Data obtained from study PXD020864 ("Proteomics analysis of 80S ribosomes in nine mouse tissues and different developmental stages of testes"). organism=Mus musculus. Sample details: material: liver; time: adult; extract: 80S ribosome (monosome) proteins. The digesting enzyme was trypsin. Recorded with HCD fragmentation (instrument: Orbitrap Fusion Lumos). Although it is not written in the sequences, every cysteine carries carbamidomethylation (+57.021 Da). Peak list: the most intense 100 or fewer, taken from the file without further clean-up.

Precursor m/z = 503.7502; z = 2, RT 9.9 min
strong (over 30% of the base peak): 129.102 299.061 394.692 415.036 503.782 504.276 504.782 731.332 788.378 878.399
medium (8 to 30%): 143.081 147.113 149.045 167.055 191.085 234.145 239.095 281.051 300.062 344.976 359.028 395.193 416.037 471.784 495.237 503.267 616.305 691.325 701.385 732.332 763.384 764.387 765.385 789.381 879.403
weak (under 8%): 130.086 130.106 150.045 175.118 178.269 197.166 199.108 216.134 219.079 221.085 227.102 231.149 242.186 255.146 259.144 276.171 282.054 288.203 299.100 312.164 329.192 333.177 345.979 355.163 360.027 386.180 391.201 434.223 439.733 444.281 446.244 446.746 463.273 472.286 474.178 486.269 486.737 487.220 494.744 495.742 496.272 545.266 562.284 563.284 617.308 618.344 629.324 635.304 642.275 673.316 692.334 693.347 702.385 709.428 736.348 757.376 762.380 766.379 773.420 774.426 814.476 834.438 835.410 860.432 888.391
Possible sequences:
1. KFDGTEGPR - 99%
Modified residues: none
Formula: C43H67N13O15
Theoretical neutral mass: 1005.4880 Da
Precursor mass error: -2.1 ppm
Share of listed intensity explained: 16%
Bonds covered: 5 of 8
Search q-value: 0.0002
Protein's organism: Mus musculus
Measured neutral mass: 1005.486 Da
Assignments: 175.118: y1, 329.192: y3, 616.305: y6, 731.332: y7, 878.399: y8, 276.171: b2, 391.201: b3, 255.146: y2-17, 312.164: y3-17, 259.144: b2-17, 494.744: prec-18^2, 495.237: prec-17^2, 495.742: prec-17^2 iso1, 617.308: y6 iso1, 732.332: y7 iso1, 879.403: y8 iso1
Probable co-eluting peptide: SMPEQTGEK, charge 2, m/z 503.73; its peaks: 147.113: y1, 219.079: b2, 333.177: y3, 434.223: y4, 562.284: y5, 691.325: y6, 788.378: y7